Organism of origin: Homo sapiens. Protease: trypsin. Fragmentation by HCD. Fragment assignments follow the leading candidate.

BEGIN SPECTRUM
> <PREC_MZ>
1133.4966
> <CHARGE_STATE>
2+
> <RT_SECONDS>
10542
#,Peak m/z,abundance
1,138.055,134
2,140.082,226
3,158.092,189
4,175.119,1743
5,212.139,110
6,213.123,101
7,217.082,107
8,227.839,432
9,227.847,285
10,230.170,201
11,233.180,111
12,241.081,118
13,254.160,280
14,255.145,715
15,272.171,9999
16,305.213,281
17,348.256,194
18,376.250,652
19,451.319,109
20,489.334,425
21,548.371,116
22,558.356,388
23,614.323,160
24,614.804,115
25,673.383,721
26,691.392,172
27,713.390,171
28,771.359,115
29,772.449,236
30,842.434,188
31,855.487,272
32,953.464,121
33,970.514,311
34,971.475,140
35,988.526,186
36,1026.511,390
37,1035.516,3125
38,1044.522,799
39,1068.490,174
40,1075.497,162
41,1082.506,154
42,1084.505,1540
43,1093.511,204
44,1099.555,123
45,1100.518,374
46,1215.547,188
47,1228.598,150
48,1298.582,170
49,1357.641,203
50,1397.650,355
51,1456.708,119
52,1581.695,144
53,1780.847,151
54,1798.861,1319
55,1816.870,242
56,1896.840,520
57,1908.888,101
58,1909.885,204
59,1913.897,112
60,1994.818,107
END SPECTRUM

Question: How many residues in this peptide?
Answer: The peptide has 16 residues.

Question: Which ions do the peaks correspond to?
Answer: 175.12: y1 +R, 272.17: y2 +P, 614.32: y5 +QVD, 713.39: y6 +V, 842.43: y7 +E, 971.48: y8 +E, 1100.52: y9 +E, 1215.55: y10 +D, 376.25: b1 +[TMTpro]-A, 489.33: b2 +L, 771.36: b4 +S[Phospho]D, 1994.82: b14, 158.09: y1-NH3, 254.16: y2-H2O, 255.15: y2-NH3, 1082.51: y9-H2O, 1298.58: y11-H3PO4, 1397.65: y12-H3PO4, 558.36: b3-H3PO4, 673.38: b4-H3PO4, 772.45: b5-H3PO4, 953.46: b6-H3PO4, 1068.49: b7-H3PO4, 1896.84: b14-H3PO4, 348.26: a1, 1084.51: parent-H3PO4²⁺, 305.21: intact tag

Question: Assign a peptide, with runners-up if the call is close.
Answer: [TMTpro]-ALS[Phospho]DVT[Phospho]DEEEVQVDPR - 99%

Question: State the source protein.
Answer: Mitogen-activated protein kinase 6 (MAPK6, Q16659), residues 384 to 399.

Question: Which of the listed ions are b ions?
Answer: b1, b2, b4 and b14.

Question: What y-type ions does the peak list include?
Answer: y1, y2, y5, y6, y7, y8, y9 and y10.